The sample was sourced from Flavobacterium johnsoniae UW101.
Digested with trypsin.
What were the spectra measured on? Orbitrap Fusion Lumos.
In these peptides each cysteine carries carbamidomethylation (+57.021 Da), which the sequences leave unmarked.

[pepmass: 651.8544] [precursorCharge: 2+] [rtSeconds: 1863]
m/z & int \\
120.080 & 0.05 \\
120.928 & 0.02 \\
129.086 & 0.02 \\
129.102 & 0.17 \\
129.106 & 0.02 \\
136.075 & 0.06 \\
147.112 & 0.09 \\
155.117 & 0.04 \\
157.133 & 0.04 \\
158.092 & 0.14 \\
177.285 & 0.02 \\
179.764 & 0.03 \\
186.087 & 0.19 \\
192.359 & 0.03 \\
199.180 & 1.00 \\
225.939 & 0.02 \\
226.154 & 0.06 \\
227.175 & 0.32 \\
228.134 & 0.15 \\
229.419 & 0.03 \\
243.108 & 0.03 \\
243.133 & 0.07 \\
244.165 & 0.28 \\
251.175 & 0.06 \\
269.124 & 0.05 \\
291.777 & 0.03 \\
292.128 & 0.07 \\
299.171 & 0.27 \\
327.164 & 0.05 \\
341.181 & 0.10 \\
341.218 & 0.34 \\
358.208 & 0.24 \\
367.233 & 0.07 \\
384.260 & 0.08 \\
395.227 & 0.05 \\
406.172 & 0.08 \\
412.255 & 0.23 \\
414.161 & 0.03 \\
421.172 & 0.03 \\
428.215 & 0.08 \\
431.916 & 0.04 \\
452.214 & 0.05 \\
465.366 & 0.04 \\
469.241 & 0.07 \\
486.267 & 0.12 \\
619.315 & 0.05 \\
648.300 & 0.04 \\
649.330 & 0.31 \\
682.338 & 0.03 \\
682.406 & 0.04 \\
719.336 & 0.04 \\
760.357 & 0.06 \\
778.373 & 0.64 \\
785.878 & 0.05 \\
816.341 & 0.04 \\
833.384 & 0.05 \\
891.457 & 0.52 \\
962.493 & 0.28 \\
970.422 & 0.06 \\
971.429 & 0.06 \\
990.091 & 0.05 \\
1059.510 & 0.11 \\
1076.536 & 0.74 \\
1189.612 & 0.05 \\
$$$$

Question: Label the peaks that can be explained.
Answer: 199.180 a2, 1076.536 y9, 778.373 y6, 891.457 y7, 341.218 b3, 227.175 b2, 649.330 y5, 244.165 y2, 962.493 y8, 299.171 internal-INA, 358.208 y3, 412.255 b4, 186.087 internal-NA, 129.102 y1-18, 228.134 internal-IN, 158.092 internal-NA-28, 486.267 y4, 1059.510 y9-17, 341.181 y3-17, 147.112 y1, 384.260 a4, 428.215 internal-NAIE, 406.172 internal-YQN, 469.241 y4-17, 243.133 internal-IE, 292.128 internal-YQ, 760.357 y6-18, 226.154 y2-18, 136.075 Y immonium, 395.227 b4-17, 1189.612 y10, 421.172 internal-EYQ, 243.108 internal-QN

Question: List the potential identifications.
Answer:
1. IINAIEYQNPK - 99%

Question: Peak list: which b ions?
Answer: b2, b3 and b4.

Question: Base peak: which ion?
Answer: The peak at m/z 199.180 is assigned to a2, which represents the first 2 residues (II), charge 1+, minus CO.